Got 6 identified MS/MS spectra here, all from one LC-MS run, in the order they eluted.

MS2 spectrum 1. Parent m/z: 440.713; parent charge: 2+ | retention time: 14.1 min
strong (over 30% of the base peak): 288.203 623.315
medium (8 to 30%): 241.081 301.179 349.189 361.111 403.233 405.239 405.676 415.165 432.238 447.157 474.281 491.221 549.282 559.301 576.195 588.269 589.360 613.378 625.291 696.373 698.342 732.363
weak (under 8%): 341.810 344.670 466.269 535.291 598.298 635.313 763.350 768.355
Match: EQGYDIR [fairly confident, 85%]
Chemical formula: C37H57N11O14
Observed mass: 879.411 Da
Labelled peaks:
| m/z | ion |
|---|---|
| 288.203 | y2 |
| 403.233 | y3 |
| 623.315 | y5 |
| 241.081 | b2-17 |
| 576.195 | b5-17 |

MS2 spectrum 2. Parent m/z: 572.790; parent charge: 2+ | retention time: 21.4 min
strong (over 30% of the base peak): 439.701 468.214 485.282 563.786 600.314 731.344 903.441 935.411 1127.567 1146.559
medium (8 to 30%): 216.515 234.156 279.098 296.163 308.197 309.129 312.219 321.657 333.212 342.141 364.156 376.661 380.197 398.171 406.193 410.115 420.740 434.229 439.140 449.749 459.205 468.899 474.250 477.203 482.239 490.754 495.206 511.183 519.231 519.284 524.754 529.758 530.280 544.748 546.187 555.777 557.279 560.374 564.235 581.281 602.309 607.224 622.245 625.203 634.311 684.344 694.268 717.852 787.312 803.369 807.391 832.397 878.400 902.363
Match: QLATMDGPGVR [confident, 99%]
Chemical formula: C47H81N15O16S
Observed mass: 1143.565 Da
Labelled peaks:
| m/z | ion |
|---|---|
| 485.282 | y5 |
| 600.314 | y6 |
| 731.344 | y7 |
| 832.397 | y8 |
| 903.441 | y9 |
| 296.163 | b3-17 |
| 563.786 | parent-18^2+ |

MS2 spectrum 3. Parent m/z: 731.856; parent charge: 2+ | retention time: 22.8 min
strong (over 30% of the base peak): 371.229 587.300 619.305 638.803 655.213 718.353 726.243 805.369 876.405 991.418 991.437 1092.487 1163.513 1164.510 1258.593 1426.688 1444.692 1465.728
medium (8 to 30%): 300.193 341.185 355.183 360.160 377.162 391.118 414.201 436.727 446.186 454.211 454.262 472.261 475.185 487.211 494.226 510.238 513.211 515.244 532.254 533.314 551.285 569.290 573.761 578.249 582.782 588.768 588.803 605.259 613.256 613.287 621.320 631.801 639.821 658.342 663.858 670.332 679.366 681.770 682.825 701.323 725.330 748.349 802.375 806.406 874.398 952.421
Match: VSLATDAGEETVDR [confident, 99%]
Chemical formula: C59H99N17O26
Observed mass: 1461.697 Da
Labelled peaks:
| m/z | ion |
|---|---|
| 619.305 | y5 |
| 748.349 | y6 |
| 805.369 | y7 |
| 876.405 | y8 |
| 991.437 | y9 |
| 1092.487 | y10 |
| 1163.513 | y11 |
| 638.803 | y12^2+ |
| 300.193 | b3 |
| 371.229 | b4 |
| 587.300 | b6 |
| 658.342 | b7 |
| 487.211 | y9-18^2+ |
| 1258.593 | y12-18 |
| 454.262 | b5-18 |
| 569.290 | b6-18 |

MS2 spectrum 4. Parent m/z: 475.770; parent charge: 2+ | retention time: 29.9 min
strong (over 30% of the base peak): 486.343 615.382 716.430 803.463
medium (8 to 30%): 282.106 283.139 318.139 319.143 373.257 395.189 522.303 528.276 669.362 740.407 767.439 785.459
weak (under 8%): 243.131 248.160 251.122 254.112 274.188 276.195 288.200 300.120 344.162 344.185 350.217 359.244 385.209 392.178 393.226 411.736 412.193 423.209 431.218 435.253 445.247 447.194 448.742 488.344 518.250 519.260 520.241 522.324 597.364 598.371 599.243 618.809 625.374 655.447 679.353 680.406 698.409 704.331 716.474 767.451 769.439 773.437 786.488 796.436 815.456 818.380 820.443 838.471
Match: FSTELVVR [confident, 99%]
Chemical formula: C43H71N11O13
Observed mass: 949.525 Da
Labelled peaks:
| m/z | ion |
|---|---|
| 274.188 | y2 |
| 373.257 | y3 |
| 486.343 | y4 |
| 615.382 | y5 |
| 716.430 | y6 |
| 803.463 | y7 |
| 597.364 | y5-18 |
| 785.459 | y7-18 |
| 393.226 | y7-18^2+ |
| 447.194 | b4-18 |

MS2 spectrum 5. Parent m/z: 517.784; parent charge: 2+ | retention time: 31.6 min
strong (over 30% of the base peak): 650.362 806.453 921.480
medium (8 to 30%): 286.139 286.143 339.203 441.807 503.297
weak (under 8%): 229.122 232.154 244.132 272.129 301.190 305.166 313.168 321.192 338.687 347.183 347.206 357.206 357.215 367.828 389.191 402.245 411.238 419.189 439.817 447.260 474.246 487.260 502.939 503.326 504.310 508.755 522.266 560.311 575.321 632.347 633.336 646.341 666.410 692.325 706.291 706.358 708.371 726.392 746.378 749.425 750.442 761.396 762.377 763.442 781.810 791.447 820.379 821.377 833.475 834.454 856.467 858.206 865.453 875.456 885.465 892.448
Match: IDGVFGVATR [confident, 99%]
Chemical formula: C46H75N13O14
Observed mass: 1033.553 Da
Labelled peaks:
| m/z | ion |
|---|---|
| 347.206 | y3 |
| 503.297 | y5 |
| 650.362 | y6 |
| 749.425 | y7 |
| 806.453 | y8 |
| 921.480 | y9 |
| 229.122 | b2 |
| 286.139 | b3 |
| 632.347 | y6-18 |
| 633.336 | y6-17 |

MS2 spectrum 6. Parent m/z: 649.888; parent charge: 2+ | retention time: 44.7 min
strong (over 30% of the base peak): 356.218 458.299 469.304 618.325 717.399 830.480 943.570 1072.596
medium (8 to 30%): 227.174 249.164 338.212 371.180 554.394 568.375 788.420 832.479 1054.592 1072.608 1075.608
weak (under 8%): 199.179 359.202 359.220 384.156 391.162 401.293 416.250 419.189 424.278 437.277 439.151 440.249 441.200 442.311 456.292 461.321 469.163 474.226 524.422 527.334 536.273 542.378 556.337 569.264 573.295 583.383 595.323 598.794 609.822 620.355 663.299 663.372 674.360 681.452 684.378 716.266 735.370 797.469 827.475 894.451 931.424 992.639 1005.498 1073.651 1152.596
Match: LLELLVC[+57.0215]PLTK [confident, 99%]
Chemical formula: C60H107N13O16S
Observed mass: 1297.761 Da
Labelled peaks:
| m/z | ion |
|---|---|
| 458.299 | y4 |
| 618.325 | y5 |
| 717.399 | y6 |
| 359.202 | y6^2+ |
| 830.480 | y7 |
| 943.570 | y8 |
| 1072.608 | y9 |
| 227.174 | b2 |
| 356.218 | b3 |
| 469.304 | b4 |
| 681.452 | b6 |
| 1054.592 | y9-18 |
| 338.212 | b3-18 |
| 199.179 | a2 |

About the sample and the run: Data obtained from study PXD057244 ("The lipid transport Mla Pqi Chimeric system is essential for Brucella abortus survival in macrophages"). The sample was sourced from Brucella abortus. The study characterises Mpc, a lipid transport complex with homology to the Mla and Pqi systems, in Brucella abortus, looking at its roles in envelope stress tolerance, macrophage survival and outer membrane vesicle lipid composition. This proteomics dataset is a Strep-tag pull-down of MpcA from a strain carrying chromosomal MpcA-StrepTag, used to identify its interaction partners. The sample: material: cell lysate; extract: Strep-tag affinity pull-down of MpcA (MagStrep XT beads). Proteins were proteolysed with trypsin. The experiment used timsTOF Pro as its mass spectrometer.